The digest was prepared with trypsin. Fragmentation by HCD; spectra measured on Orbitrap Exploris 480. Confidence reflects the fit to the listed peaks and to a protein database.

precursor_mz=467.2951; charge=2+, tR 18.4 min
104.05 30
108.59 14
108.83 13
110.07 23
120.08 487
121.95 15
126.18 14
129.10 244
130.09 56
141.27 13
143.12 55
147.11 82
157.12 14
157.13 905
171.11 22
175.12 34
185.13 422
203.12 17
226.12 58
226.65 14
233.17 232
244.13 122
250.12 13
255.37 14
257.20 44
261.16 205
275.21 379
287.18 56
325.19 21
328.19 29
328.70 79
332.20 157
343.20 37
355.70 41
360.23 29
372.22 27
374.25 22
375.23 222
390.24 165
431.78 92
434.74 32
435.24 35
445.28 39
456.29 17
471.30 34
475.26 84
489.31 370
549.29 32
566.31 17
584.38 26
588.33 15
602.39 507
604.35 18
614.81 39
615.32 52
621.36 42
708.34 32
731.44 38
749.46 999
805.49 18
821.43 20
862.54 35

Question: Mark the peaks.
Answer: 147.11: y1; 275.21: y2; 390.24: y3; 489.31: y4; 602.39: y5; 749.46: y6; 375.23: y6++; 862.54: y7; 431.78: y7++; 185.13: b2; 332.20: b3; 445.28: b4; 129.10: y1-H2O; 130.09: y1-NH3; 257.20: y2-H2O; 372.22: y3-H2O; 471.30: y4-H2O; 584.38: y5-H2O; 731.44: y6-H2O; 157.13: a2; 233.17: int LF-CO; 244.13: int DK; 261.16: int LF; 328.19: int LVD; 343.20: int VDK; 360.23: int FLV; 374.25: int LFL; 475.26: int FLVD; 120.08: imm(F)

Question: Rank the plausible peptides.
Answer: ALFLVDKK
Est. probability: 99%